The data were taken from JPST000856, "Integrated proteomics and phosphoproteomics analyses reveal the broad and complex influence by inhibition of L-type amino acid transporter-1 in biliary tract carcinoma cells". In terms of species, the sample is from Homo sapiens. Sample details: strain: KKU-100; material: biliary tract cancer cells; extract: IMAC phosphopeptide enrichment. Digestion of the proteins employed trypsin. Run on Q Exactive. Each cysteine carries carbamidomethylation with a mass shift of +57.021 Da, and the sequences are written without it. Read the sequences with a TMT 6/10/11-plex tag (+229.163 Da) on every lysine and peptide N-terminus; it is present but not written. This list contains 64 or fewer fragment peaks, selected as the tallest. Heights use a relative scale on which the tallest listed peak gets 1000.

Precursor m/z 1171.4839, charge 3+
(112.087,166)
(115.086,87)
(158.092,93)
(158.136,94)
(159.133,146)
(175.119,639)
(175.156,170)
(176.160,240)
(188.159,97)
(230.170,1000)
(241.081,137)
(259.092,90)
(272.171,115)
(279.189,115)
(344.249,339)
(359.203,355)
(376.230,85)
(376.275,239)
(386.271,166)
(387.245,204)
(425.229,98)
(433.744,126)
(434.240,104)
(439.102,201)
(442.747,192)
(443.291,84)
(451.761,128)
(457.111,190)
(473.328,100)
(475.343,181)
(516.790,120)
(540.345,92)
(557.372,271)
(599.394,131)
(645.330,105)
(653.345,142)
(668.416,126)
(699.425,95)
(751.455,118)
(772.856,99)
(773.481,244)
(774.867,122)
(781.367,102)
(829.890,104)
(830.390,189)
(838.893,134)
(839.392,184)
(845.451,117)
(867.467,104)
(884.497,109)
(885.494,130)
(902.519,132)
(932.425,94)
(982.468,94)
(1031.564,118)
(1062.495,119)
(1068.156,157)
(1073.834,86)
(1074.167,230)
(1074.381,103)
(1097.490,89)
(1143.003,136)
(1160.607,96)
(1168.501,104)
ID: RGRS[+79.9663]TDEY[+79.9663]S[+79.9663]EADEEEEEEEGKPSR
Confidence: outside chance, 25%
Next best: RGRST[+79.9663]DEY[+79.9663]S[+79.9663]EADEEEEEEEGKPSR [outside chance, 10%]; another sequence or form [favoured, 65%]
Observed mass: 3511.430 Da
Annotation (top candidate):
(112.087,166) [R-NH3 immonium]
(115.086,87) [?]
(158.092,93) [y1-NH3]
(158.136,94) [?]
(159.133,146) [?]
(175.119,639) [y1]
(175.156,170) [?]
(176.160,240) [?]
(188.159,97) [?]
(230.170,1000) [whole tag]
(241.081,137) [?]
(259.092,90) [?]
(272.171,115) [?]
(279.189,115) [?]
(344.249,339) [?]
(359.203,355) [y3]
(376.230,85) [?]
(376.275,239) [?]
(386.271,166) [b1]
(387.245,204) [y5++]
(425.229,98) [?]
(433.744,126) [?]
(434.240,104) [?]
(439.102,201) [?]
(442.747,192) [b6-H3PO4++]
(443.291,84) [b2]
(451.761,128) [y6++]
(457.111,190) [?]
(473.328,100) [?]
(475.343,181) [?]
(516.790,120) [?]
(540.345,92) [?]
(557.372,271) [?]
(599.394,131) [b3]
(645.330,105) [y9++]
(653.345,142) [?]
(668.416,126) [b4-H3PO4]
(699.425,95) [?]
(751.455,118) [?]
(772.856,99) [?]
(773.481,244) [y5]
(774.867,122) [?]
(781.367,102) [?]
(829.890,104) [y12-H2O++]
(830.390,189) [y12-H2O++ M+1]
(838.893,134) [y12++]
(839.392,184) [y12++ M+1]
(845.451,117) [?]
(867.467,104) [?]
(884.497,109) [b6-H3PO4]
(885.494,130) [y6-NH3]
(902.519,132) [y6]
(932.425,94) [?]
(982.468,94) [b6]
(1031.564,118) [y7]
(1062.495,119) [?]
(1068.156,157) [?]
(1073.834,86) [?]
(1074.167,230) [?]
(1074.381,103) [?]
(1097.490,89) [?]
(1143.003,136) [?]
(1160.607,96) [y8]
(1168.501,104) [?]